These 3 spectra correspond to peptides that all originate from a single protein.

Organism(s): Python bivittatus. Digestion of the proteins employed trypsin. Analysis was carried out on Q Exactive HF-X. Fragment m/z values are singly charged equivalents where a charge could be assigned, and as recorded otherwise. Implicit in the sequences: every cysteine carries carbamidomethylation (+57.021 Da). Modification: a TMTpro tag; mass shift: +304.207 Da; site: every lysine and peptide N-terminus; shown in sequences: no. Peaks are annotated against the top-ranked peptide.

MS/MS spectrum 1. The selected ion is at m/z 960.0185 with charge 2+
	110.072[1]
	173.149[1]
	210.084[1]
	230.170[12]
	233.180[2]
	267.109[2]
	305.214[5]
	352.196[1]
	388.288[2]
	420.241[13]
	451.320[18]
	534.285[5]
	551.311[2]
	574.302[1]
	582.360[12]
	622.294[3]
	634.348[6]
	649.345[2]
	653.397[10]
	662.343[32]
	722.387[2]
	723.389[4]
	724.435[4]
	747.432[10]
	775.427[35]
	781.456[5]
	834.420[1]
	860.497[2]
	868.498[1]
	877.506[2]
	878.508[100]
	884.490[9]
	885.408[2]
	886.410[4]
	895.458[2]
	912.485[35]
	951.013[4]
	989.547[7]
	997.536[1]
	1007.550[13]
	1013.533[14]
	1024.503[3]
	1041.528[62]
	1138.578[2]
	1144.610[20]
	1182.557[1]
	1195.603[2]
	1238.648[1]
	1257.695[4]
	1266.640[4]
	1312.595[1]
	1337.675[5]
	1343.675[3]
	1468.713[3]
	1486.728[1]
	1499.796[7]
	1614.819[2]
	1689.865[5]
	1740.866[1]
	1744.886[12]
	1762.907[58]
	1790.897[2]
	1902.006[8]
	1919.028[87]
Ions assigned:
110.072 → H immonium
267.109 → internal HE
305.214 → cleaved tag
420.241 → b1
451.320 → y1
534.285 → b2
582.360 → y2
634.348 → a3
653.397 → y3
662.343 → b3
724.435 → y4
747.432 → a4
775.427 → b4
781.456 → y5
878.508 → y6
884.490 → a5
895.458 → b5-NH3
912.485 → b5
951.013 → parent-H2O 2+
989.547 → y7-H2O
1007.550 → y7
1013.533 → a6
1024.503 → b6-NH3
1041.528 → b6
1138.578 → b7
1144.610 → y8
1195.603 → b8
1238.648 → a9
1257.695 → y9
1266.640 → b9
1337.675 → b10
1468.713 → b11
1499.796 → y11
1919.028 → parent
Interpretation: DNQIHEPGAAMK, 0.99

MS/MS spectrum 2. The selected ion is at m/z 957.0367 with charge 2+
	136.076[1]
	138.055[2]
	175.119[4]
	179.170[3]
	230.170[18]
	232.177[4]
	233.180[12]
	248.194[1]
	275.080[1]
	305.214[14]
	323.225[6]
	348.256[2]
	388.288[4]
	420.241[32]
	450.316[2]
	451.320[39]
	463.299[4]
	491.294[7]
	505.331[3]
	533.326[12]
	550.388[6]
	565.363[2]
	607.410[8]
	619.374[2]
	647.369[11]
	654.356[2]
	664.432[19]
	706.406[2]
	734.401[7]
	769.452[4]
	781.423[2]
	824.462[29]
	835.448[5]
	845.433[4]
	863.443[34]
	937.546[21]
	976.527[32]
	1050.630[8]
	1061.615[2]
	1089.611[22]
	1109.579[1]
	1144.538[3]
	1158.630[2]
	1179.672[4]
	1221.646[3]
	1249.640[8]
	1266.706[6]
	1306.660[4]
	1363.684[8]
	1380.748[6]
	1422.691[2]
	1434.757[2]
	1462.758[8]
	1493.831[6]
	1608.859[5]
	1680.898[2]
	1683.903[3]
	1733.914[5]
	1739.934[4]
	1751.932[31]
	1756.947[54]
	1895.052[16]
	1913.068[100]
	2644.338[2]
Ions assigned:
275.080 → internal CGG
305.214 → cleaved tag
420.241 → b1
451.320 → y1
505.331 → a2
533.326 → b2
550.388 → y2
607.410 → y3
619.374 → a3
647.369 → b3
664.432 → y4
706.406 → a4
734.401 → b4
824.462 → y5
835.448 → a5
845.433 → b5-H2O
863.443 → b5
937.546 → y6
976.527 → b6
1050.630 → y7
1061.615 → a7
1089.611 → b7
1179.672 → y8
1221.646 → a8
1249.640 → b8
1266.706 → y9
1306.660 → b9
1363.684 → b10
1380.748 → y10
1434.757 → a11
1462.758 → b11
1493.831 → y11
1913.068 → parent
Interpretation: DINSEIICGGVK, 0.99

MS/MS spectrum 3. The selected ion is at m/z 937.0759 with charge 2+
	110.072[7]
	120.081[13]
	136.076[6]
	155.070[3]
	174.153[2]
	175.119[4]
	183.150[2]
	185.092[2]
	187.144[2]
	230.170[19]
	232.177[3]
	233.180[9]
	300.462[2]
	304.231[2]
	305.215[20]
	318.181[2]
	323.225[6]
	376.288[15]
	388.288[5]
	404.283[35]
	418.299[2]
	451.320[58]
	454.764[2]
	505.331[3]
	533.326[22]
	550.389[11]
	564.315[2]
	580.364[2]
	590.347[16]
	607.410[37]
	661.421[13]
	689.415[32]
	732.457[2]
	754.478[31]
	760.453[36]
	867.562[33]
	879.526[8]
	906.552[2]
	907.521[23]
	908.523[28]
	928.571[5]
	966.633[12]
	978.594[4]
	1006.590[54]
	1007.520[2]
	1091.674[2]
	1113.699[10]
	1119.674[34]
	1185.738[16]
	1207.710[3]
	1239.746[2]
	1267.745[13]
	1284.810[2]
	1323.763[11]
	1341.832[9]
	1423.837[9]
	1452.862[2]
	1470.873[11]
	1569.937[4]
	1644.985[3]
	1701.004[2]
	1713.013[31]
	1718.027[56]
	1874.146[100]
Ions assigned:
120.081 → F immonium
305.215 → cleaved tag
318.181 → internal VAF
376.288 → a1
404.283 → b1
451.320 → y1
505.331 → a2
533.326 → b2
550.389 → y2
590.347 → b3
607.410 → y3
661.421 → a4
689.415 → b4
732.457 → a5
754.478 → y4
760.453 → b5
867.562 → y5
879.526 → a6
907.521 → b6
928.571 → parent-NH3 2+
966.633 → y6
978.594 → a7
1006.590 → b7
1091.674 → a8
1113.699 → y7
1119.674 → b8
1323.763 → b10
Interpretation: VEGVAFVLFGVK, 0.99

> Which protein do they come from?
Complement C3 (C3, A0A9F2KVZ1).